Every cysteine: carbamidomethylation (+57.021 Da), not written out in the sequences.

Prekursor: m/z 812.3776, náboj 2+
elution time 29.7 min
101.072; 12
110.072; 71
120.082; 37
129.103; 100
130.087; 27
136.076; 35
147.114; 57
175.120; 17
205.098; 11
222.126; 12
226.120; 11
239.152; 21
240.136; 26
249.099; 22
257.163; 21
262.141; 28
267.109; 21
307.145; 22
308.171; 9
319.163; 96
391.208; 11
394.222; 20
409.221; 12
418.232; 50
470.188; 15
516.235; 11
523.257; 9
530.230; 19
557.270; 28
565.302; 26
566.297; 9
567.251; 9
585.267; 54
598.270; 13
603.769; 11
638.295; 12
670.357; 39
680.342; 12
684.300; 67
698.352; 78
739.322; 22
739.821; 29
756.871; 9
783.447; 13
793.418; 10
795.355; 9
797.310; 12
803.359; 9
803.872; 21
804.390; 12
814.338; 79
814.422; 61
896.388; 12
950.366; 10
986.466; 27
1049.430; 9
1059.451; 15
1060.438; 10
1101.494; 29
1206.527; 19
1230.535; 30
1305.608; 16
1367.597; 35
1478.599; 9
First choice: KQHEN(deam)GSNYFVGDK, near certain, 99%
Modifications: deamidation on N5; Formula: C70H102N20O25; Monoisotopic mass: 1622.7325 Da; Error: +5.0 ppm; Explained intensity: 62%; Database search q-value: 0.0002; Protein match: glutathione transferase (GTT11, A0A1D8PJR2); Location: 168-181
Matched peaks:
101.072; 12 = immonium Q
110.072; 71 = immonium H
120.082; 37 = immonium F
129.103; 100 = y1-H2O+
130.087; 27 = y1-NH3+
136.076; 35 = immonium Y
147.114; 57 = y1+
175.120; 17 = none
205.098; 11 = none
222.126; 12 = none
226.120; 11 = none
239.152; 21 = b2-H2O+
240.136; 26 = b2-NH3+
249.099; 22 = int. HE-H2O
257.163; 21 = b2+
262.141; 28 = y2+
267.109; 21 = int. HE
307.145; 22 = none
308.171; 9 = none
319.163; 96 = y3+
391.208; 11 = none
394.222; 20 = b3+
409.221; 12 = none
418.232; 50 = y4+
470.188; 15 = none
516.235; 11 = none
523.257; 9 = none
530.230; 19 = b9++
557.270; 28 = none
565.302; 26 = y5+
566.297; 9 = none
567.251; 9 = none
585.267; 54 = none
598.270; 13 = none
603.769; 11 = b10++
638.295; 12 = b5+
670.357; 39 = none
680.342; 12 = none
684.300; 67 = y12++
698.352; 78 = none
739.322; 22 = b13++
739.821; 29 = y13-NH3++
756.871; 9 = none
783.447; 13 = none
793.418; 10 = none
795.355; 9 = none
797.310; 12 = none
803.359; 9 = none
803.872; 21 = precursor-NH3++
804.390; 12 = none
814.338; 79 = none
814.422; 61 = none
896.388; 12 = b8+
950.366; 10 = none
986.466; 27 = y9+
1049.430; 9 = none
1059.451; 15 = b9+
1060.438; 10 = none
1101.494; 29 = y10+
1206.527; 19 = b10+
1230.535; 30 = y11+
1305.608; 16 = b11+
1367.597; 35 = y12+
1478.599; 9 = none

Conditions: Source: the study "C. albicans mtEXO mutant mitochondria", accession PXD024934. The sample was taken from Candida albicans. Recorded for this sample: material: isolated mitochondria; extract: FASP trypsin digest. Digestion enzyme: trypsin. Instrument: LTQ Orbitrap Elite; fragmentation: HCD.